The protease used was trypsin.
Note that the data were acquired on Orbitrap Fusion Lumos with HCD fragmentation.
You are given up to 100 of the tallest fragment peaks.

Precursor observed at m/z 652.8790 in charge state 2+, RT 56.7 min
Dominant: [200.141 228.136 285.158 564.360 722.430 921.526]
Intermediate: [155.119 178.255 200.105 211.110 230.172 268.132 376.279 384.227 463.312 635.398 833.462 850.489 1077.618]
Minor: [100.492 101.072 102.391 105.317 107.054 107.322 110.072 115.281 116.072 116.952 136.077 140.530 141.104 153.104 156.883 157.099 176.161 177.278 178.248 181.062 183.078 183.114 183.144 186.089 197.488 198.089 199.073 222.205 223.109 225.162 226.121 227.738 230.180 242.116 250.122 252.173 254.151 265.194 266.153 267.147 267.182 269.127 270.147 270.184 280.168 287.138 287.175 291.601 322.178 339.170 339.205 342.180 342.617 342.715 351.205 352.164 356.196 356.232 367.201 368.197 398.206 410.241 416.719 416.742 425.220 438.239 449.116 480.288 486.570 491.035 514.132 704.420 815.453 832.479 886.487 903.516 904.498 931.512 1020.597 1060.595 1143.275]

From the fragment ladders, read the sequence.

For precursor m/z 652.8790 and charge 2+: neutral mass 1303.743 Da.

y series, C-terminal end first, starting from the mass of water plus a proton (19.018):
y1 376.279: +357.261 = K(+229.16)
y2 463.312: +87.033 = S
y3 564.360: +101.048 = T
y4 635.398: +71.038 = A
y5 722.430: +87.032 = S
y6 850.489: +128.059 = Q
y7 921.526: +71.037 = A
y8 1020.597: +99.071 = V
y9 1077.618: +57.021 = G
Intact peptide (MH+) less the final y ion: 227.13 = perhaps A + R, or L/I + N, or Q + V (order unknown)

The b ions, taken from the N-terminus, build up from a proton (1.007):
b2 228.136: +227.129 = perhaps A + R, or L/I + N, or Q + V (order unknown)
b3 285.158: +57.022 = G
b4 384.227: +99.069 = V

What the steps support is [gap 227.129]GVAQSATSK(tmt); they leave the rest open.

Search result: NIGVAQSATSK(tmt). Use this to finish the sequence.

NI weighs 227.127, for the gap of 227.129.
Peptide mass: 1303.730 Da (calculated).

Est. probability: 99%
Identified fragments: imm Q at 101.072, GV internal at 157.099, AQ internal at 200.105, a2 at 200.141, b2-NH3 at 211.110, b2 at 228.136, cleaved tag at 230.172, b3-H2O at 267.147, b3-NH3 at 268.132, AQS-H2O internal at 269.127, IGV internal at 270.184, b3 at 285.158, AQS internal at 287.138, GVAQ internal at 356.196, a4 at 356.232, b4-NH3 at 367.201, y1 at 376.279, b4 at 384.227, y6-H2O²⁺ at 416.742, b5-NH3 at 438.239, y2 at 463.312, y3 at 564.360, y4 at 635.398, y5-H2O at 704.420, y5 at 722.430, y6-H2O at 832.479, y6-NH3 at 833.462, y6 at 850.489, y7-H2O at 903.516, y7-NH3 at 904.498, y7 at 921.526, y8 at 1020.597, y9-NH3 at 1060.595, y9 at 1077.618